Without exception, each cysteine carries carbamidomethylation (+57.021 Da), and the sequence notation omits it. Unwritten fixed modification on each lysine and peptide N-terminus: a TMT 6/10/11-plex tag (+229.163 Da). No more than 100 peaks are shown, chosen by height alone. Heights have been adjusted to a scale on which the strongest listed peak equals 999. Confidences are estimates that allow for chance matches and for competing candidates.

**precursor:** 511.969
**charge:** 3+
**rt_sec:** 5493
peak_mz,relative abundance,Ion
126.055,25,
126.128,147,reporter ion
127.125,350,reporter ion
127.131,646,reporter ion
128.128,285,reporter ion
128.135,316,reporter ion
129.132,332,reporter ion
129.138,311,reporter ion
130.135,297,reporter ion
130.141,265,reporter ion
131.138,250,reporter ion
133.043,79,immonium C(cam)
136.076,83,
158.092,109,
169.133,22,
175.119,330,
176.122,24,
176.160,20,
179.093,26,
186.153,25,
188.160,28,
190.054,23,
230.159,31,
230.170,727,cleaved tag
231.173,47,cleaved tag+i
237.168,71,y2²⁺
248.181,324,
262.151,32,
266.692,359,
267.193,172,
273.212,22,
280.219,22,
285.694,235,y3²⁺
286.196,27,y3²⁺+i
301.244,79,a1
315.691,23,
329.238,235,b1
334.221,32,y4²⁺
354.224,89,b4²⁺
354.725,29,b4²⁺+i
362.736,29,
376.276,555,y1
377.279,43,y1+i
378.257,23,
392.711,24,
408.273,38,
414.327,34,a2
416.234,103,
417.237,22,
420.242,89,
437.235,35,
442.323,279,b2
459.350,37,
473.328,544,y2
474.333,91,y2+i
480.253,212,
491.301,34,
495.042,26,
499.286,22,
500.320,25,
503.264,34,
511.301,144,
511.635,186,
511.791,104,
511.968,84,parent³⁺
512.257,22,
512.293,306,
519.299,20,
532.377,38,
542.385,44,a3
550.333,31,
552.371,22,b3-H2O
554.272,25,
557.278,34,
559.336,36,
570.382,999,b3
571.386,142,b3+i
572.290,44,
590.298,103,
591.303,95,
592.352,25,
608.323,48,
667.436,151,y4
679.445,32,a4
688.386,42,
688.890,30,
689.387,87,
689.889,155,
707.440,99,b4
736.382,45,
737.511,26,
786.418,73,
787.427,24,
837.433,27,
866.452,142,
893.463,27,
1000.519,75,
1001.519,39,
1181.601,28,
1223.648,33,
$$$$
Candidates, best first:
* VIQHCPPPK: near certain, 99%
Modifications: only the fixed ones; Elemental formula: C64[13C]8H118N16[15N]2O16S; Calculated mass: 1532.8903 Da; Intensity explained: 64%; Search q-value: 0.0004; From protein: Inactive tyrosine-protein kinase transmembrane receptor ROR1 (ROR1, Q01973); Residues: 844-852; Species: Homo sapiens; Measured neutral mass: 1532.885 Da; Order not fixed by the main ion series: none

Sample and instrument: The biological source of the sample is Homo sapiens. Experimental condition: material: lung tissue; clinical group: never-smoker lung adenocarcinoma without EGFR or ALK alteration; extract: tryptic peptides, high-pH reversed-phase fraction, global proteome; fraction: 11. The protein sample was treated with trypsin for digestion. Instrument used: Q Exactive. Fragmentation used: HCD.